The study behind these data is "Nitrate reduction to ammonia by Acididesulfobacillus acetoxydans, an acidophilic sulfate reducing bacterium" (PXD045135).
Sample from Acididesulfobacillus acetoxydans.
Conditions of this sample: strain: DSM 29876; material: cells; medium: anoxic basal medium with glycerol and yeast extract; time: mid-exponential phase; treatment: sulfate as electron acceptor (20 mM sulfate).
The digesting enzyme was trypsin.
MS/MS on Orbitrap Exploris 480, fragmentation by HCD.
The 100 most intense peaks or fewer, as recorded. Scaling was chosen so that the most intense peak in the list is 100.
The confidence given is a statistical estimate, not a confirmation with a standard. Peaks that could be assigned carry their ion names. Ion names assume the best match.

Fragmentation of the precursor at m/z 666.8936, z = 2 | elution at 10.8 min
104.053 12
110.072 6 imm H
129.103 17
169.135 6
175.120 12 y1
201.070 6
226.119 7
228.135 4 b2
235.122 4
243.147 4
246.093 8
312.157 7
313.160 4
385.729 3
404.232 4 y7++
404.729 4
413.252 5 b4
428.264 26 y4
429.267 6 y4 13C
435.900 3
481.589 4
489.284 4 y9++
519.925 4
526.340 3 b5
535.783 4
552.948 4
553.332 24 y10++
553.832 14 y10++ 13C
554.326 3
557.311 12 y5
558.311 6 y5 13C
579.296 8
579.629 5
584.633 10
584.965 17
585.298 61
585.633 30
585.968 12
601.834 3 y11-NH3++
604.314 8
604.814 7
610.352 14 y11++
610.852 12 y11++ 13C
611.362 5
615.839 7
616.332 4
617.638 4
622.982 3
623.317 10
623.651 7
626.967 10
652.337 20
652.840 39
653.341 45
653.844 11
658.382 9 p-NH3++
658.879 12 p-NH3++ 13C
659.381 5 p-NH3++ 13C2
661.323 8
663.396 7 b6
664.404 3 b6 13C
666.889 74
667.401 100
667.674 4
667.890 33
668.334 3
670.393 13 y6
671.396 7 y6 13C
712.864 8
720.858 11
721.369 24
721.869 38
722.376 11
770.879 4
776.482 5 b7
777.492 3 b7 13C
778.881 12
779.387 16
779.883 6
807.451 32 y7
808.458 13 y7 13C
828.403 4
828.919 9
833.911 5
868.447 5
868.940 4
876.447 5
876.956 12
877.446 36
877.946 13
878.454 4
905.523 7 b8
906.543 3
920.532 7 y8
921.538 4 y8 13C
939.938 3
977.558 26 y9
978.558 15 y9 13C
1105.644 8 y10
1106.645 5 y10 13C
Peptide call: INKGLHIEPGVR - confident, 99%
Mods: none
Error: +4.0 ppm
Explained intensity: 28%
Cleavages seen: 9 of 11
Organism: Acididesulfobacillus acetoxydans
Residues whose order the peaks leave open: P9-V11